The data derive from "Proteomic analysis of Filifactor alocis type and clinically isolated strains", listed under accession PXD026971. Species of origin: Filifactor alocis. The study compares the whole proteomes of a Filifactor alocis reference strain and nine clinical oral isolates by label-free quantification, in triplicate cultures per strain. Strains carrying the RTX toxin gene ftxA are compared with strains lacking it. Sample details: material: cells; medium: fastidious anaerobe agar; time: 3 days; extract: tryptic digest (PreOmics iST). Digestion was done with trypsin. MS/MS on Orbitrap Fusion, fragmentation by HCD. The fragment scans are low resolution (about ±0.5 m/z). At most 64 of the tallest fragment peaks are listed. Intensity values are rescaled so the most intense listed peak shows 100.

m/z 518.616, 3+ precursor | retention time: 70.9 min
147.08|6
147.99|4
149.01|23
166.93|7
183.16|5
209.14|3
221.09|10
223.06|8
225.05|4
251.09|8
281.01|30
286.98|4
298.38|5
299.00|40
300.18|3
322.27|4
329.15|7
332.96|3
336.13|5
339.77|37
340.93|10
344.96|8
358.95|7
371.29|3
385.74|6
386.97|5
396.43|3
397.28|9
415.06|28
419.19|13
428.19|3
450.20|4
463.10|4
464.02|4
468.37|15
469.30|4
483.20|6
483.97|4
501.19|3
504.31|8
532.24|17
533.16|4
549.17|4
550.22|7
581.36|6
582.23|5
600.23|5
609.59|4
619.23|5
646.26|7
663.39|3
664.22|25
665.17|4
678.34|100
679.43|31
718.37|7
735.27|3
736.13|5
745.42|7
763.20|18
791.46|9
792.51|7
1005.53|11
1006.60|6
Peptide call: YGDGGVDVLPIAHLK (0.99)
Backbone bonds with an ion: 9 of 14
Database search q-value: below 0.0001
Protein match: NH(3)-dependent NAD(+) synthetase (nadE, D6GQG6)
Residues: 155-169
Measured neutral mass: 1552.826 Da
Residues whose order the peaks leave open: Y1-G2, G4-V6, P10-I11, H13-L14
Labelled peaks: 147.08 -> y1; 221.09 -> b2; 336.13 -> b3; 339.77 -> y6++; 396.43 -> y7++; 397.28 -> y3; 468.37 -> y4; 469.30 -> y4 M+1; 549.17 -> b6; 664.22 -> b7; 665.17 -> b7 M+1; 678.34 -> y6; 679.43 -> y6 M+1; 763.20 -> b8; 791.46 -> y7; 1005.53 -> y9; 1006.60 -> y9 M+1